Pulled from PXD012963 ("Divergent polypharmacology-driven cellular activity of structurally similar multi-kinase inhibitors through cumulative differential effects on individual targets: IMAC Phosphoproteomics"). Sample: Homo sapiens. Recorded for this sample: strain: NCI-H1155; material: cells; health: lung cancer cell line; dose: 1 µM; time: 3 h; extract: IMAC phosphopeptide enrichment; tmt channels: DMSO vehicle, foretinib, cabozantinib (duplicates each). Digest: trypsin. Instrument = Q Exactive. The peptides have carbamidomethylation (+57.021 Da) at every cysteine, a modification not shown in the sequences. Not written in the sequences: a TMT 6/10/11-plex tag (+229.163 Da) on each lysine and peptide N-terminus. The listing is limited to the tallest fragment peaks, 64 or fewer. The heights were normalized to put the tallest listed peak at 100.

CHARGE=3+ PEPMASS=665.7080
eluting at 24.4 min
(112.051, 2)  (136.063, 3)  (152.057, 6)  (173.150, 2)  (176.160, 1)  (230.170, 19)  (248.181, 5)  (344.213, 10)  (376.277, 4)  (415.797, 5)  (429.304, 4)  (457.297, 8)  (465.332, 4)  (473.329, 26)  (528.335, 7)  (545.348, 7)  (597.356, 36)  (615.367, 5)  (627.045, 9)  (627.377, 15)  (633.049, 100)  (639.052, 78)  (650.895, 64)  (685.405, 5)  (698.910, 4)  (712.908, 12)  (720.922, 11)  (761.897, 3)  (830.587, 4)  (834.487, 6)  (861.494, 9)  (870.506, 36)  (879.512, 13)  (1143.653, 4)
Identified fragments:
  633.049 precursor-H3PO4+++
  650.895 y7++
  597.356 b4-H3PO4+
  473.329 y2+
  230.170 whole tag
  712.908 b9-H3PO4++
  720.922 y9-H3PO4++
  344.213 b1+
  457.297 b2+
  528.335 b3+
  545.348 y5++
  685.405 y8-H3PO4++
  415.797 y3++
  830.587 y3+
  465.332 y4++
  376.277 y1+
  429.304 a2+
  761.897 b9++
Putative peptide: NLAS[+79.9663]PNCVKPK, secure
PTMs: phosphorylation on S4 | Elemental formula: C76[13C]12H151N19[15N]3O25PS | Monoisotopic mass: 1994.0993 Da | From protein: E3 ubiquitin-protein ligase Praja-1 (PJA1, Q8NG27) | Protein's organism: Homo sapiens